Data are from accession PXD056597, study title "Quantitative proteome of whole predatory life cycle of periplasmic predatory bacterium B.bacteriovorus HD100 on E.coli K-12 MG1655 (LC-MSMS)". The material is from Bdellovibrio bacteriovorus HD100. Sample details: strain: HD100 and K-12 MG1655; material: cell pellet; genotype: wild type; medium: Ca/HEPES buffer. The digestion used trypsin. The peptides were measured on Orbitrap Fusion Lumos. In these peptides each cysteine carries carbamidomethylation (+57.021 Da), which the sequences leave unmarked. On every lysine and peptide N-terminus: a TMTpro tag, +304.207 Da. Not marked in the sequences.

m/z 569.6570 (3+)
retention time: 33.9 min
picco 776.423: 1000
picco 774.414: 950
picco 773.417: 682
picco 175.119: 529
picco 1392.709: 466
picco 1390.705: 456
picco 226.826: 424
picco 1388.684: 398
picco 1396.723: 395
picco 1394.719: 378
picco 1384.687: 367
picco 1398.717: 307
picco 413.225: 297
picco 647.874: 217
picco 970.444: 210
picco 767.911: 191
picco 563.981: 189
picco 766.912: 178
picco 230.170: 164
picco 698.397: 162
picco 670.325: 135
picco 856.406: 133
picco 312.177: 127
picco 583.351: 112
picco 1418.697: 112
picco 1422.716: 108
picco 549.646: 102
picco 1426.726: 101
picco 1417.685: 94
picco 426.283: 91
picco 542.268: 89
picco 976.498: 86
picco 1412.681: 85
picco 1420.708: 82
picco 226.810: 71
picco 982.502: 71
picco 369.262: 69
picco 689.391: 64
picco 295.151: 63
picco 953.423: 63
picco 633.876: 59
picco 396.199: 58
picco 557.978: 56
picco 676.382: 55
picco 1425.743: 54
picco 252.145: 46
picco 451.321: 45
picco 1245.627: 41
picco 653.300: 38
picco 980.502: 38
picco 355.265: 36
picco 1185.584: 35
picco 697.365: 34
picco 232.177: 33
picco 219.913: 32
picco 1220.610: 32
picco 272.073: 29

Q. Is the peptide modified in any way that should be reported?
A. No, none to report.

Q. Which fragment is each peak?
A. 175.119 is y1 | 312.177 is y2 | 413.225 is y3 | 542.268 is y4 | 670.325 is y5 | 856.406 is y6 | 970.444 is y7 | 369.262 is b1^2 | 426.283 is b2^2 | 583.351 is b4^2 | 647.874 is b5^2 | 698.397 is b6^2 | 295.151 is y2-NH3 | 396.199 is y3-NH3 | 653.300 is y5-NH3 | 953.423 is y7-NH3 | 689.391 is b6-H2O^2 | 563.981 is p-NH3^3

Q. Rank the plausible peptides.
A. {"KNWQETHR": "confident"}

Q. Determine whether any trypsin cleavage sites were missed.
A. 1, namely after K1.

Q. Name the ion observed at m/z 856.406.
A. You are looking at y6 at m/z 856.406, which corresponds to the last 6 residues (WQETHR), charge 1+.